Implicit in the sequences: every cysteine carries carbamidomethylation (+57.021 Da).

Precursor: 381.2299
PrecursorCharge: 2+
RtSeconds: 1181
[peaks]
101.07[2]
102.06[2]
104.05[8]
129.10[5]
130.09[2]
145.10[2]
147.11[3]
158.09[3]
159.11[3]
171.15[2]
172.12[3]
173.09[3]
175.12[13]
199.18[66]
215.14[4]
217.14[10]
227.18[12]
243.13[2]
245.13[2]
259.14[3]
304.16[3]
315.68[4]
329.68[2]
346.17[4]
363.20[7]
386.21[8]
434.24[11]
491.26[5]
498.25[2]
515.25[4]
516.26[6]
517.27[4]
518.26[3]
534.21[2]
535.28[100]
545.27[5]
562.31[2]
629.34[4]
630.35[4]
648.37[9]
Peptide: LITASTR
Assignment confidence: likely, 75%
Not ruled out: LLTASTR, unlikely, 20%
Mass alone cannot separate the I and L versions.
Measured neutral mass: 760.445 Da
Interpreted peaks under the best match:
int(TA-CO) 145.10
y1-NH3 158.09
int(TA) 173.09
y1 175.12
a2 199.18
int(IT) 215.14
b2 227.18
y2-NH3 259.14
y6-H2O^2+ 315.68
y3-NH3 346.17
y3 363.20
y4 434.24
y5-H2O 517.27
y5-NH3 518.26
y5 535.28
y6-H2O 630.35
y6 648.37

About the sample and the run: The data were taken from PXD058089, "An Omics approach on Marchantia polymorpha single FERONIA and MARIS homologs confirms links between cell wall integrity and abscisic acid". Organism: Marchantia polymorpha. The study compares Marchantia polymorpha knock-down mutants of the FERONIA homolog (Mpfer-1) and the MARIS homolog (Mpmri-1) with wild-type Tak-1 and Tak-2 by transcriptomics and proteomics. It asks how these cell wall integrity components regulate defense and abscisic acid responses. Experimental condition: run type: fraction series; material: thallus with rhizoids; pooled conditions: Tak-1, Tak-2, Mpfer-1, Mpmri-1; extract: strong cation exchange fractionation; fraction: SCX fraction 6. The protein sample was treated with trypsin for digestion. Run on Q Exactive Plus, fragmented with HCD.